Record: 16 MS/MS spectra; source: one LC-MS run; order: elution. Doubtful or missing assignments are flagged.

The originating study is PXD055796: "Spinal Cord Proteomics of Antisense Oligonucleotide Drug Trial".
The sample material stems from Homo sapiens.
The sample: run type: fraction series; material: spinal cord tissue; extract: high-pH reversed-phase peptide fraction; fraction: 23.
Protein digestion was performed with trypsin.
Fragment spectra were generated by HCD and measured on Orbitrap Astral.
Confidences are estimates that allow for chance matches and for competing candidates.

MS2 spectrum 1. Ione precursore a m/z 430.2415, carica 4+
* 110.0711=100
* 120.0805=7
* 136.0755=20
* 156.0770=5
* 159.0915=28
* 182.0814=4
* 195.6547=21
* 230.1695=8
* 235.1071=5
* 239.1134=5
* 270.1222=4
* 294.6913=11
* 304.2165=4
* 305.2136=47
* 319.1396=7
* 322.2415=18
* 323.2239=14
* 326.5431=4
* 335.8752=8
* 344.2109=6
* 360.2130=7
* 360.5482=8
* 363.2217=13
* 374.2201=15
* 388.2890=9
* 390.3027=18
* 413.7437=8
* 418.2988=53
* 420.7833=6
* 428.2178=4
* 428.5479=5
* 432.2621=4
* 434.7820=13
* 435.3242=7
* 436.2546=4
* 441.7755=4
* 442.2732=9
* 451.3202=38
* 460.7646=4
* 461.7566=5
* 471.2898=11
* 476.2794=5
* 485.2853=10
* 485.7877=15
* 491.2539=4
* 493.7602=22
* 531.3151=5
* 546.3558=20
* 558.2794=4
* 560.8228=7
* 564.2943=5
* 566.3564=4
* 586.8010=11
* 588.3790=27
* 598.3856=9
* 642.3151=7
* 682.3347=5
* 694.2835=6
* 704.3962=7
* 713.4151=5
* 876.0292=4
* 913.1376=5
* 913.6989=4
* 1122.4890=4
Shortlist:
1. [TMTpro]-IQWC[Carbamidomethyl]THHK[TMTpro] (firm, 99%)
Cleavage: one end was not made by the enzyme
Ion assignments: 110.0711 is imm(H); 159.0915 is imm(W); 239.1134 is internal TH; 294.6913 is y2 2+; 305.2136 is intact tag; 363.2217 is y3 2+; 390.3027 is a1; 413.7437 is y4 2+; 418.2988 is b1; 451.3202 is y1; 493.7602 is y5 2+; 546.3558 is b2; 586.8010 is y6 2+; 588.3790 is y2; 642.3151 is y7-NH3 2+

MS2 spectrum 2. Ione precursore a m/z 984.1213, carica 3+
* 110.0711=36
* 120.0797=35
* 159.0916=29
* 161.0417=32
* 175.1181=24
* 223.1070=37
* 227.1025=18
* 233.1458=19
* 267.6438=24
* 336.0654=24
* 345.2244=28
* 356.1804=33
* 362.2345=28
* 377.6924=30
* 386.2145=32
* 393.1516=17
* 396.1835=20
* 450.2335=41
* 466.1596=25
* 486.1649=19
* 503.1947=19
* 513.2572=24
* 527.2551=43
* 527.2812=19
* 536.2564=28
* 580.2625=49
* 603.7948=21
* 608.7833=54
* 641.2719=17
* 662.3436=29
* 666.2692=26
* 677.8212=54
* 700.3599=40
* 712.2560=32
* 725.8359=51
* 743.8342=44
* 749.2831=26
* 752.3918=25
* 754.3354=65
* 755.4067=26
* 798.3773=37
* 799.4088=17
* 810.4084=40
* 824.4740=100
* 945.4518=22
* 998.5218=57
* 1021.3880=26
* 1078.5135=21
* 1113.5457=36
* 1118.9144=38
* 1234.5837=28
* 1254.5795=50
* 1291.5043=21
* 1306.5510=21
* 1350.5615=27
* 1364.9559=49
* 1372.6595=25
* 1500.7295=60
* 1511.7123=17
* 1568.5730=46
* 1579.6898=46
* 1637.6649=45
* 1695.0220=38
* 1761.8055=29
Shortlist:
1. [TMTpro]-DNQHQGSYSEGAQMN[Deamidated]GIQPEEIGR (firm, 99%)
Ion assignments: 110.0711 is imm(H); 175.1181 is y1; 345.2244 is y3; 527.2551 is b7-H2O 2+; 536.2564 is b7 2+; 608.7833 is b8-H2O 2+; 662.3436 is b3; 677.8212 is y12-H2O 2+; 700.3599 is y6; 725.8359 is b10 2+; 754.3354 is b11 2+; 799.4088 is b4; 810.4084 is y7-H2O; 998.5218 is y9; 1113.5457 is y10; 1234.5837 is b8; 1372.6595 is y12; 1500.7295 is y14

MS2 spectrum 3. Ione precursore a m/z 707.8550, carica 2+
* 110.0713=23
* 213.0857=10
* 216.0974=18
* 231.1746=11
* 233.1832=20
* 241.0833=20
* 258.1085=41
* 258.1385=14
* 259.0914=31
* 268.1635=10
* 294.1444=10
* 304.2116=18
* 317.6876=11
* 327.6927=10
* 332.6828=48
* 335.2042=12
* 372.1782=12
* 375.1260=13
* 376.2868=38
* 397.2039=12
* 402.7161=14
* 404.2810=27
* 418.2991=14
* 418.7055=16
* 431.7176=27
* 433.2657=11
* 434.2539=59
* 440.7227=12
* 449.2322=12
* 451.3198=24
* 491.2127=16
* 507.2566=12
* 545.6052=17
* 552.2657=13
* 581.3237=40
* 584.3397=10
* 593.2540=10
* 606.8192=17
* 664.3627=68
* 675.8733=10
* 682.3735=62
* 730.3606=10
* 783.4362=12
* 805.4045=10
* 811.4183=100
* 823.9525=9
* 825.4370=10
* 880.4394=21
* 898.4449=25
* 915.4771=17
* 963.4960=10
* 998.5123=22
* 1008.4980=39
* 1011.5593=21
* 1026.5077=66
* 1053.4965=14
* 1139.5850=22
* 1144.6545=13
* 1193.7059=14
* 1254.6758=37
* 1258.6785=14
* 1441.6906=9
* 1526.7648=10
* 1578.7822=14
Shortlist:
1. [TMTpro]-EFTESQLQE (firm, 99%)
Cleavage: one end was not made by the enzyme
Ion assignments: 216.0974 is internal SQ; 258.1085 is y2-H2O; 259.0914 is y2-NH3; 372.1782 is y3-NH3; 434.2539 is b1; 581.3237 is b2; 664.3627 is b3-H2O; 682.3735 is b3; 811.4183 is b4; 880.4394 is b5-H2O; 898.4449 is b5; 998.5123 is a6; 1008.4980 is b6-H2O; 1026.5077 is b6; 1139.5850 is b7

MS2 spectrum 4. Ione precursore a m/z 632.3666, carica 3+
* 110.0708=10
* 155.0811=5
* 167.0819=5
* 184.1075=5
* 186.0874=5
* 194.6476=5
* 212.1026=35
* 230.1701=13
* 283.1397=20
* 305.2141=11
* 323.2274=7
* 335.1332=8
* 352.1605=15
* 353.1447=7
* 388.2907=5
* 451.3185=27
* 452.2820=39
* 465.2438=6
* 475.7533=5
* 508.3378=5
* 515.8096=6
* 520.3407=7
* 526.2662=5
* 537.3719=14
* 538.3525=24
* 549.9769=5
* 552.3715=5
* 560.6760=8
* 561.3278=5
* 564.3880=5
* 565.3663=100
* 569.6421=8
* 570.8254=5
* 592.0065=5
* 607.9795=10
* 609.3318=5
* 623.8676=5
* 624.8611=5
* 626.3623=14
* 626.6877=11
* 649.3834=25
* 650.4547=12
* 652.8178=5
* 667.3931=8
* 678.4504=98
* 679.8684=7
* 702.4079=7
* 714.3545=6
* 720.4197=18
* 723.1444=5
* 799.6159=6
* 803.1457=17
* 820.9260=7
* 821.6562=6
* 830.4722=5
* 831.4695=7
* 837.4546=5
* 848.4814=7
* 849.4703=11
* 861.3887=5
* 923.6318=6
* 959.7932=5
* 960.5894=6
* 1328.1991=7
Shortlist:
1. [TMTpro]-FLIPNASQAE[Dehydrated]SK[TMTpro] (fair, 75%)
Ion assignments: 184.1075 is internal PN-CO; 186.0874 is internal NA; 212.1026 is internal PN; 283.1397 is internal PNA; 305.2141 is intact tag; 451.3185 is y1; 452.2820 is b1; 520.3407 is y2-H2O; 537.3719 is a2; 538.3525 is y2; 565.3663 is b2; 609.3318 is y9 2+; 626.3623 is precursor-H2O 3+; 626.6877 is precursor-NH3 3+; 649.3834 is y3; 650.4547 is a3; 678.4504 is b3; 702.4079 is y4-H2O; 720.4197 is y4; 830.4722 is y5-H2O; 848.4814 is y5; 960.5894 is b6

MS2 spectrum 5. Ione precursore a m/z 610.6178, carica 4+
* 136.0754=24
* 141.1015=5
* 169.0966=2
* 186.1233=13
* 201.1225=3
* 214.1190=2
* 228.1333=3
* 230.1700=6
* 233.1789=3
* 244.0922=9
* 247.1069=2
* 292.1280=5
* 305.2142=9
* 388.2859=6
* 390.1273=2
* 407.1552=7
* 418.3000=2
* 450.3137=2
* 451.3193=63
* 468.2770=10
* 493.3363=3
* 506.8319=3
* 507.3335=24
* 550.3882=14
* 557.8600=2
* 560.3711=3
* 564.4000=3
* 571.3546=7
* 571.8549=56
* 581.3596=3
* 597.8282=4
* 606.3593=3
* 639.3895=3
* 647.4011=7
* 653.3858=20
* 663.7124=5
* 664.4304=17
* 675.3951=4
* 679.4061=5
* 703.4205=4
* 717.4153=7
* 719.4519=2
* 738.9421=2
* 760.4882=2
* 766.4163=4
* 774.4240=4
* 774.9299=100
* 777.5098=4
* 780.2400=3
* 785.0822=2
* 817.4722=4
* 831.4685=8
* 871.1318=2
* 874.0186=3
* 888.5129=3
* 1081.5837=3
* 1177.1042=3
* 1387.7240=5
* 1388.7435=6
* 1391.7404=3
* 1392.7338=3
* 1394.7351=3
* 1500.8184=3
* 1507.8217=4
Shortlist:
1. [TMTpro]-YLK[TMTpro]EYQDLLNVK[TMTpro] via the M+1 peak (firm, 99%)
Ion assignments: 136.0754 is imm(Y); 186.1233 is internal NV-CO; 214.1190 is internal NV; 228.1333 is internal LN; 244.0922 is internal QD; 292.1280 is internal YQ; 305.2142 is intact tag; 407.1552 is internal YQD; 451.3193 is y1; 468.2770 is b1; 507.3335 is b3 2+; 550.3882 is y2; 571.8549 is b4 2+; 581.3596 is b2; 647.4011 is y3-NH3; 653.3858 is b5 2+; 664.4304 is y3; 717.4153 is b6 2+; 760.4882 is y4-NH3; 766.4163 is b7-NH3 2+; 774.9299 is b7 2+; 777.5098 is y4; 831.4685 is b8 2+

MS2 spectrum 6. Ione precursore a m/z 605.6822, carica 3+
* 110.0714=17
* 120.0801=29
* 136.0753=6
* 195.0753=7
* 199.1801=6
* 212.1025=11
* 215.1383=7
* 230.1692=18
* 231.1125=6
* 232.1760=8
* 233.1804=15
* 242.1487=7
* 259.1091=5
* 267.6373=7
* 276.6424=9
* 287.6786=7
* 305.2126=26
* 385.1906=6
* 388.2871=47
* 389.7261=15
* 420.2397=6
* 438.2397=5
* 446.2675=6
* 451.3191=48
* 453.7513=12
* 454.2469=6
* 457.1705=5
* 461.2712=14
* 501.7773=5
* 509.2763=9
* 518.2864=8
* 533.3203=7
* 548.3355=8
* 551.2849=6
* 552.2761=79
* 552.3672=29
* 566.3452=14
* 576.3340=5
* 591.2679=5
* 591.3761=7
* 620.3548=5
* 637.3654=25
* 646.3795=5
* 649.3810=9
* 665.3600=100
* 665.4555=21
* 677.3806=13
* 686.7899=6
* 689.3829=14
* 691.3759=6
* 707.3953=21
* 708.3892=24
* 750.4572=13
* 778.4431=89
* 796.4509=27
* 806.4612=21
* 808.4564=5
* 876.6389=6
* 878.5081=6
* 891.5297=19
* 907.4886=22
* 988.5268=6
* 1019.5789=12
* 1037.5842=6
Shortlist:
1. [TMTpro]-SC[Carbamidomethyl]LLLQFT[Dehydrated]DK[TMTpro] (good, 85%)
2. [TMTpro]-SC[Carbamidomethyl]LLLQFTD[Dehydrated]K[TMTpro] (speculative, 5%)
Same sequence; the site is what is uncertain.
Ion assignments under the best match: 120.0801 is imm(F); 231.1125 is internal FT[Dehydrated]; 242.1487 is internal LQ; 305.2126 is intact tag; 389.7261 is y4-H2O 2+; 451.3191 is y1; 453.7513 is y5-H2O 2+; 454.2469 is y5-NH3 2+; 548.3355 is y2-H2O; 552.2761 is b2; 566.3452 is y2; 637.3654 is a3; 649.3810 is y3; 665.3600 is b3; 778.4431 is b4; 796.4509 is y4; 891.5297 is b5; 907.4886 is y5-NH3; 1019.5789 is b6; 1037.5842 is y6

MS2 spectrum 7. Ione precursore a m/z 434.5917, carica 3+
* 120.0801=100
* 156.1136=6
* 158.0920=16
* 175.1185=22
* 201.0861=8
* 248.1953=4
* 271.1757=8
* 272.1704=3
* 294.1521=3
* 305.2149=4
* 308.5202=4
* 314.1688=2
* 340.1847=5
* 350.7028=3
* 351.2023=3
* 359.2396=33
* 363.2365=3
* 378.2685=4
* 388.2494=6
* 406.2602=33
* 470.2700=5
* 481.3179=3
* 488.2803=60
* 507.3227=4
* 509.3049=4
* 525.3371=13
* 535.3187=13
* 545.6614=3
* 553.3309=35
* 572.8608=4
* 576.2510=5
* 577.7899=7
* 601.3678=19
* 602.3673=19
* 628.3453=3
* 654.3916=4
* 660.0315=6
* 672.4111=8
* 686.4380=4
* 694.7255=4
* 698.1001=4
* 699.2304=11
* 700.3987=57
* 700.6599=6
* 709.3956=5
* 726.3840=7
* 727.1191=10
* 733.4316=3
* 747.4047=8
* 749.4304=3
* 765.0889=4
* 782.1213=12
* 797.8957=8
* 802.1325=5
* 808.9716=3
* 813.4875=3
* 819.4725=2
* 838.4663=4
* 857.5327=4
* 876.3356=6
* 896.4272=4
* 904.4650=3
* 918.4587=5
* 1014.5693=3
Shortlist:
1. [TMTpro]-TFFLEALR via the M+1 peak (firm, 99%)
Ion assignments: 120.0801 is imm(F); 158.0920 is y1-NH3; 175.1185 is y1; 201.0861 is internal EA; 271.1757 is y2-NH3; 305.2149 is intact tag; 314.1688 is internal LEA; 359.2396 is y3; 378.2685 is a1; 406.2602 is b1; 470.2700 is y4-H2O; 488.2803 is y4; 525.3371 is a2; 535.3187 is b2-H2O; 553.3309 is b2; 601.3678 is y5; 602.3673 is y5 isotope; 672.4111 is a3; 700.3987 is b3; 813.4875 is b4

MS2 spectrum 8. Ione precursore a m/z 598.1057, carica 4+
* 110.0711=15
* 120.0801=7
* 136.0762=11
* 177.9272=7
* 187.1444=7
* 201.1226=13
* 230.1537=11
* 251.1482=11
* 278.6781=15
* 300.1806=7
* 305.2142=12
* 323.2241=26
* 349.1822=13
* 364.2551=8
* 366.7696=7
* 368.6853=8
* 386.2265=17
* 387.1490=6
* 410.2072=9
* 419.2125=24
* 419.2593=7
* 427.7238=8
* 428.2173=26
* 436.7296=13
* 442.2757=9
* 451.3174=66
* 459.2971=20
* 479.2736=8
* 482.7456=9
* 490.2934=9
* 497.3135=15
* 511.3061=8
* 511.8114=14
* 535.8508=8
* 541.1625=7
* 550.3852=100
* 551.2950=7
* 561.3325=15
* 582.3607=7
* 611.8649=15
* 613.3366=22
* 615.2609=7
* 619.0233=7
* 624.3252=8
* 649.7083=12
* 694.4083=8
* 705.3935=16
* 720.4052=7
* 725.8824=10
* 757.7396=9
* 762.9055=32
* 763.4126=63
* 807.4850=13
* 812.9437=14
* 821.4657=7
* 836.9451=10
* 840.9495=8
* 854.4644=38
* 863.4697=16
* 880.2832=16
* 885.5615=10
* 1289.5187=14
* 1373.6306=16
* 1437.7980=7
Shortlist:
1. [TMTpro]-NAAPILHLSGMDVTIVK[TMTpro] via the M+2 peak (firm, 99%)
Ion assignments: 110.0711 is imm(H); 305.2142 is intact tag; 419.2593 is b1; 451.3174 is y1; 490.2934 is b2; 511.3061 is b7 2+; 511.8114 is b7 2+ isotope; 550.3852 is y2; 561.3325 is b3; 705.3935 is b11 2+; 762.9055 is b12 2+; 763.4126 is b12 2+ isotope

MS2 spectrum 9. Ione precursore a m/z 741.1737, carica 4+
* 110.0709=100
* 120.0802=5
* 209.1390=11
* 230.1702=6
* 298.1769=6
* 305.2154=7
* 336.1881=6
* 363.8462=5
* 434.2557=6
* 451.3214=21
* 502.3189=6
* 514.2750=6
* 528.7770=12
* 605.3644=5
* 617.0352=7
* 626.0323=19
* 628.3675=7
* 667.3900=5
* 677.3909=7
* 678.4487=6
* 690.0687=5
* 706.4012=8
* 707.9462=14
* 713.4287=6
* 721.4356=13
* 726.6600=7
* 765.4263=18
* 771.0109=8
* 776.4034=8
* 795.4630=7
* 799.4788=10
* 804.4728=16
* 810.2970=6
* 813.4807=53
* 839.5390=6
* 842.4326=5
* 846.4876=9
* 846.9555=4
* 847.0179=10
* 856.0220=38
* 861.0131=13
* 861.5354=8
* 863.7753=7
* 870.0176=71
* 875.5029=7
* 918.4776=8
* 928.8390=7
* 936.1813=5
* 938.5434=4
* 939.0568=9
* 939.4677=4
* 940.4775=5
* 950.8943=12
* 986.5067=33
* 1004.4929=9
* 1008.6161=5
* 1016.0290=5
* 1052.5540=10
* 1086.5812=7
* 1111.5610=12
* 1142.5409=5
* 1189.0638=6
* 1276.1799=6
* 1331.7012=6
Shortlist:
1. [TMTpro]-ESILQRPLSLPSLHVFGDTDK[TMTpro] via the M+1 peak (good, 85%)
Ion assignments: 110.0709 is imm(H); 120.0802 is imm(F); 298.1769 is internal PLS; 305.2154 is intact tag; 434.2557 is b1; 451.3214 is y1; 626.0323 is b14 3+; 667.3900 is y3; 721.4356 is b10 2+; 765.4263 is b18 3+; 804.4728 is b12-H2O 2+; 813.4807 is b12 2+; 861.0131 is b13-H2O 2+; 870.0176 is b13 2+; 875.5029 is b5; 938.5434 is b14 2+; 986.5067 is y6

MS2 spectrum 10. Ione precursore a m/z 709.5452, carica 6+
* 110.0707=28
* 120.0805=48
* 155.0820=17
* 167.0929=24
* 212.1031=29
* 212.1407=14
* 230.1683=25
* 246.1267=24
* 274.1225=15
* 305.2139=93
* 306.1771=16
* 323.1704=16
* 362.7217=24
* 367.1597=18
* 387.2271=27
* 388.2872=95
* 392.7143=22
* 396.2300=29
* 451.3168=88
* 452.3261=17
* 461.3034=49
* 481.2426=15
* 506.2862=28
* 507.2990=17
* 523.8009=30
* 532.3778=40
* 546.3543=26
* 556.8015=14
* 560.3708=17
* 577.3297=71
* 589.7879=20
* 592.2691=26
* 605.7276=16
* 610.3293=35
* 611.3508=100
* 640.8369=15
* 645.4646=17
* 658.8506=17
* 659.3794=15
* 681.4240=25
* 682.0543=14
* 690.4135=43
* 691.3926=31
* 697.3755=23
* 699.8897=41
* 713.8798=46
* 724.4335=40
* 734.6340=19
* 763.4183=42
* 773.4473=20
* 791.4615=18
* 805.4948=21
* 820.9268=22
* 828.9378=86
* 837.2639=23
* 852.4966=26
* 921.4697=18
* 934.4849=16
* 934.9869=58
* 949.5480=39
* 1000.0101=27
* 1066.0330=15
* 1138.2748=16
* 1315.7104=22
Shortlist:
1. [TMTpro]-NSALTVQDVGHVMPGGMMC[Carbamidomethyl]IVK[TMTpro]PDGPPQLC[Carbamidomethyl]K[TMTpro] via the M+3 peak (firm, 99%)
Ion assignments: 110.0707 is imm(H); 155.0820 is internal PG; 212.1031 is internal PGG; 246.1267 is internal C[Carbamidomethyl]I-CO; 274.1225 is internal C[Carbamidomethyl]I; 305.2139 is intact tag; 306.1771 is y2 2+; 323.1704 is internal PPQ; 362.7217 is y3 2+; 367.1597 is internal PDGP; 451.3168 is y1; 506.2862 is b2; 523.8009 is y6 2+; 532.3778 is internal VK[TMTpro]; 577.3297 is b3; 592.2691 is internal PDGPPQ; 611.3508 is y2; 645.4646 is internal IVK[TMTpro]; 690.4135 is b4; 713.8798 is b11 2+; 724.4335 is y3; 763.4183 is b12 2+; 773.4473 is b5-H2O; 791.4615 is b5; 805.4948 is internal C[Carbamidomethyl]IVK[TMTpro]; 828.9378 is b13 2+; 852.4966 is y4; 934.4849 is b16 2+; 934.9869 is b16 2+ isotope; 949.5480 is y5; 1000.0101 is b17 2+; 1315.7104 is y9

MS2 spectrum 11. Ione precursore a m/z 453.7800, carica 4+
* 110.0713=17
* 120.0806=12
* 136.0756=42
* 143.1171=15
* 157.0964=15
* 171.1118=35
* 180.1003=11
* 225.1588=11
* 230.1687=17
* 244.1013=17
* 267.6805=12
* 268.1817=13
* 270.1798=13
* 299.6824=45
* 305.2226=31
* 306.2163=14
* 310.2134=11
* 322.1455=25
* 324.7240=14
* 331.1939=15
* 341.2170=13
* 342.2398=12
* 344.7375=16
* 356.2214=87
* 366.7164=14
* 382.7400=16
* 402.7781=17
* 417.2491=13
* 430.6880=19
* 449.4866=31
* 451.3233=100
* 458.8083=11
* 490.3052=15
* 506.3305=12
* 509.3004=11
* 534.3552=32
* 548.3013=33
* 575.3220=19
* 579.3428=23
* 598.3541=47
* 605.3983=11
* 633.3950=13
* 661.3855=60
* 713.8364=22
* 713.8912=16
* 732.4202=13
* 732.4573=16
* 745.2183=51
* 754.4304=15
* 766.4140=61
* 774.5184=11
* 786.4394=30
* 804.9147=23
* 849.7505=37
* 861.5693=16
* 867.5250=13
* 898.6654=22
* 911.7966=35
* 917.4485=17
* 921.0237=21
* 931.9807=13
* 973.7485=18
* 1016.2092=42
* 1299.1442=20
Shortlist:
1. [TMTpro]-ADGLAVIGVLM[Oxidation]K[TMTpro] via the M+1 peak (firm, 99%)
Ion assignments: 267.6805 is y2-CH4SO 2+; 268.1817 is y2-CH4SO 2+ isotope; 270.1798 is internal VIG; 299.6824 is y2 2+; 341.2170 is internal GLAV; 356.2214 is y3 2+; 451.3233 is y1; 534.3552 is y2-CH4SO; 548.3013 is b3; 598.3541 is y2; 661.3855 is b4; 732.4202 is b5; 867.5250 is y5

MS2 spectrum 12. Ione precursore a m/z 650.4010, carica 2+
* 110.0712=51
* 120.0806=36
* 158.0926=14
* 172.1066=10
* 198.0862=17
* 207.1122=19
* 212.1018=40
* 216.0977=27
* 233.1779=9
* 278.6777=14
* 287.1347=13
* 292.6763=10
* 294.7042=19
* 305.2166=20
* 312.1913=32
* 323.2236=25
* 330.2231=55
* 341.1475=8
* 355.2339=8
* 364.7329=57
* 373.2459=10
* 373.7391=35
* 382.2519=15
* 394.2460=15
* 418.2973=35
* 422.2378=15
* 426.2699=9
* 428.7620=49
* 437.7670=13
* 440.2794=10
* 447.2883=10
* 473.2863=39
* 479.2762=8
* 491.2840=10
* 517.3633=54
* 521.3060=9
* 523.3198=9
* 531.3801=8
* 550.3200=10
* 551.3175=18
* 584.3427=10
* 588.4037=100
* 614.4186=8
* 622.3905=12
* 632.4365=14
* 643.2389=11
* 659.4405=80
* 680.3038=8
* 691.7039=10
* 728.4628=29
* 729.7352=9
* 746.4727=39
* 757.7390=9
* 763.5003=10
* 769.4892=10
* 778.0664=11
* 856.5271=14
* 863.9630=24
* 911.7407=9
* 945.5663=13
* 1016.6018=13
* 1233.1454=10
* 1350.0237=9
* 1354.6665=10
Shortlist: no confident match

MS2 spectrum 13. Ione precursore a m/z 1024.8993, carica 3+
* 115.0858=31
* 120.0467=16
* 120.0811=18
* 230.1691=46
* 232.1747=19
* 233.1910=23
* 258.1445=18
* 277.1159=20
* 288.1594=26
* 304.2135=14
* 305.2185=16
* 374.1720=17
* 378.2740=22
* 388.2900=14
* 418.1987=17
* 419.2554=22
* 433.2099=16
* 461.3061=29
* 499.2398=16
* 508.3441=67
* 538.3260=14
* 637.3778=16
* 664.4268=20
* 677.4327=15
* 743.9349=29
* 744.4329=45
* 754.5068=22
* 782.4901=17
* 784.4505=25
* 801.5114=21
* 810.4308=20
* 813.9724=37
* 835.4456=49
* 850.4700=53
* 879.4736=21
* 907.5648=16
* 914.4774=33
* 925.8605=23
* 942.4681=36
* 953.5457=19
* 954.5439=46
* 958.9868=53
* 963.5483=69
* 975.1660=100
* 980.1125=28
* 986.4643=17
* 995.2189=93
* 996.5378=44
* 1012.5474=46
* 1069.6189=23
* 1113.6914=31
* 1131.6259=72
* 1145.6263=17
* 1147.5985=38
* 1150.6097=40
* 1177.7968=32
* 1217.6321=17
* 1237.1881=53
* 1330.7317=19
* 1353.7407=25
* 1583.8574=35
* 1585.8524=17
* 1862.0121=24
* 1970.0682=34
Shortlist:
1. [TMTpro]-NYSLC[Carbamidomethyl]LK[TMTpro]PDLLDFTFEGK[TMTpro] (good, 90%)
Cleavage: one end was not made by the enzyme
Ion assignments: 120.0811 is imm(F); 419.2554 is b1; 508.3441 is y2; 637.3778 is y3; 744.4329 is b7 2+; 784.4505 is y4; 850.4700 is b9 2+; 914.4774 is a5; 942.4681 is b5; 954.5439 is b11-H2O 2+; 963.5483 is b11 2+; 1012.5474 is b12-NH3 2+; 1147.5985 is y7; 1237.1881 is y16-H2O 2+; 1585.8524 is y11

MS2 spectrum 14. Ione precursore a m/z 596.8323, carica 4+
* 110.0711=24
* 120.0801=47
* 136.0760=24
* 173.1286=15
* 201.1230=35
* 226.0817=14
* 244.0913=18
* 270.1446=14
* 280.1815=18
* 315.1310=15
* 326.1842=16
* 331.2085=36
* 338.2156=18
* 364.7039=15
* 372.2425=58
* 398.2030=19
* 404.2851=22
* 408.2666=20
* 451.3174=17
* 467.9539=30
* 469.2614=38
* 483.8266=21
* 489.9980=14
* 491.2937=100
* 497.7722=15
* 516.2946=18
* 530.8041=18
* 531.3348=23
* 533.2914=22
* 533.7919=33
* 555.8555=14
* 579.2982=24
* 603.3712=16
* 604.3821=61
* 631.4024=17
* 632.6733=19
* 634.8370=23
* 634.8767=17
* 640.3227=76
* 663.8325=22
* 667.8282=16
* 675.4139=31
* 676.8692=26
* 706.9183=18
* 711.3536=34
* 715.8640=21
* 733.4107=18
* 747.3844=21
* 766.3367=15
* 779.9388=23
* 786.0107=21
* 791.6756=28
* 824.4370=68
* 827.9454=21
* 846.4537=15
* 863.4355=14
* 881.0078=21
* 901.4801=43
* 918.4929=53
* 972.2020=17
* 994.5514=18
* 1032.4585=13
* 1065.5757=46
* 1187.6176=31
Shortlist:
1. [TMTpro]-WIAQDLSSLAGLLDQHGVR via the M+1 peak (firm, 99%)
Ion assignments: 110.0711 is imm(H); 173.1286 is internal LS-CO; 201.1230 is internal LS; 244.0913 is internal QD; 315.1310 is internal AQD; 331.2085 is y3; 469.2614 is y8 2+; 491.2937 is b1; 497.7722 is y9 2+; 533.2914 is y10 2+; 533.7919 is y10 2+ isotope; 579.2982 is y5-NH3; 604.3821 is b2; 675.4139 is b3; 676.8692 is y13 2+; 711.3536 is y6; 733.4107 is y14 2+; 824.4370 is y7; 846.4537 is y16-NH3 2+; 901.4801 is b5-NH3; 918.4929 is b5; 994.5514 is y9; 1065.5757 is y10; 1187.6176 is b8-H2O

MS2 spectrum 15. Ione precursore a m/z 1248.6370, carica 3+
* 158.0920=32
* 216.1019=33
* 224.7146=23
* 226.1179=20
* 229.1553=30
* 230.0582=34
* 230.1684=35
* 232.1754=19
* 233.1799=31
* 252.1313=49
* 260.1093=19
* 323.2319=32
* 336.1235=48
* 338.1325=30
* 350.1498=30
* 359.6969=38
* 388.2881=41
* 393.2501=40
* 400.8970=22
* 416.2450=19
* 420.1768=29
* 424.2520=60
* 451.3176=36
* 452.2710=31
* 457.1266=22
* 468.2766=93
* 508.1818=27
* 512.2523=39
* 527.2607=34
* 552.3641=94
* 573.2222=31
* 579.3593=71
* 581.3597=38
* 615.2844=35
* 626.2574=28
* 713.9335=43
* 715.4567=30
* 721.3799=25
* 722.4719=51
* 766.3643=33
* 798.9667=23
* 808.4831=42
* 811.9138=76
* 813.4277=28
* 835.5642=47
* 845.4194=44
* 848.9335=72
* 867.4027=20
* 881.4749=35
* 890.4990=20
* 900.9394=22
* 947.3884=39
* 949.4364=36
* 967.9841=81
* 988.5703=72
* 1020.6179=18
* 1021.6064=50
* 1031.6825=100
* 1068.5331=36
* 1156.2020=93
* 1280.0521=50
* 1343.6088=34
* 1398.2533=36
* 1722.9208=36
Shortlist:
1. [TMTpro]-YLPTIQSC[Carbamidomethyl]WNYGFSC[Carbamidomethyl]SSDELPVLGLTK[TMTpro] (good, 90%)
Cleavage: one end was not made by the enzyme
Ion assignments: 451.3176 is y1; 468.2766 is b1; 552.3641 is y2; 581.3597 is b2; 722.4719 is y4; 835.5642 is y5; 1020.6179 is b6; 1031.6825 is y7; 1722.9208 is y13

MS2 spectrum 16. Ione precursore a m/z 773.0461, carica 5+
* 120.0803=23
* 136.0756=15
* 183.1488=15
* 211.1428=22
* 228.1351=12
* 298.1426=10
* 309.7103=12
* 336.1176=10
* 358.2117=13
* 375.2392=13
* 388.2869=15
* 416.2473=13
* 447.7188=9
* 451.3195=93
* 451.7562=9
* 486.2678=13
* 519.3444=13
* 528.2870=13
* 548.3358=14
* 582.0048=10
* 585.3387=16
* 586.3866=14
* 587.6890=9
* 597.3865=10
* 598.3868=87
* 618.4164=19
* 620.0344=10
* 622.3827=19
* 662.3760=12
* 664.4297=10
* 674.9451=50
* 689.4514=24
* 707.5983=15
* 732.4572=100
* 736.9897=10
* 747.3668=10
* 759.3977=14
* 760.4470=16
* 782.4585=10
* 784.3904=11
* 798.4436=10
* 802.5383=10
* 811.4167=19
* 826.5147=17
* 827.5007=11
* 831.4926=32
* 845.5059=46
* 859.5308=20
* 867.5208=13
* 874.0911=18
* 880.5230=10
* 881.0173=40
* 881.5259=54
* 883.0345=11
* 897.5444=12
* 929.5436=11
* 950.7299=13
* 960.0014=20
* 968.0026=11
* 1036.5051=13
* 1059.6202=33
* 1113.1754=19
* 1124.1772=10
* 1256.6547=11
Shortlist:
1. [TMTpro]-TIVAINK[TMTpro]DPEAPIFQVADYGIVADLFK[TMTpro] via the M+1 peak (firm, 99%)
Ion assignments: 120.0803 is imm(F); 136.0756 is imm(Y); 183.1488 is internal PI-CO; 211.1428 is internal PI; 228.1351 is internal IN; 336.1176 is internal DYG; 358.2117 is internal PIF; 451.3195 is y1; 486.2678 is internal PIFQ; 519.3444 is b2; 548.3358 is internal K[TMTpro]D; 585.3387 is internal PIFQV; 598.3868 is y2; 618.4164 is b3; 662.3760 is internal NK[TMTpro]D; 674.9451 is b7 2+; 689.4514 is b4; 732.4572 is b8 2+; 802.5383 is b5; 826.5147 is y4; 845.5059 is b10 2+; 880.5230 is y5-NH3; 881.0173 is b11 2+; 881.5259 is b11 2+ isotope; 897.5444 is y5; 929.5436 is b12 2+; 1059.6202 is b14 2+; 1256.6547 is y20 2+